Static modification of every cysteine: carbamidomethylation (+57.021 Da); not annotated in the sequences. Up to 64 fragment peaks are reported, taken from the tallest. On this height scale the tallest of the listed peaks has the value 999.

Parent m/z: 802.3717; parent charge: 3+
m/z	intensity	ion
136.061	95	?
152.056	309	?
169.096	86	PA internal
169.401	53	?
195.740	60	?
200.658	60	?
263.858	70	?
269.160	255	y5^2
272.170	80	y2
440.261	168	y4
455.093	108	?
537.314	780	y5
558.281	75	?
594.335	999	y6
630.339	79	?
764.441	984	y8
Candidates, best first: {"NS[+79.9663]PAFLSTDLGDEDVGLGPPAPR": 0.45, "NSPAFLS[+79.9663]TDLGDEDVGLGPPAPR": 0.10, "NSPAFLST[+79.9663]DLGDEDVGLGPPAPR": 0.05}
The doubt is over which residue is modified.
Neutral mass: 2404.093 Da

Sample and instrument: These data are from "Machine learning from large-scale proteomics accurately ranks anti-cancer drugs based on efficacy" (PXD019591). Source organism: Homo sapiens. Sample details: material: cancer cell line. Protease for the digest: trypsin. Spectra were acquired on Q Exactive Plus.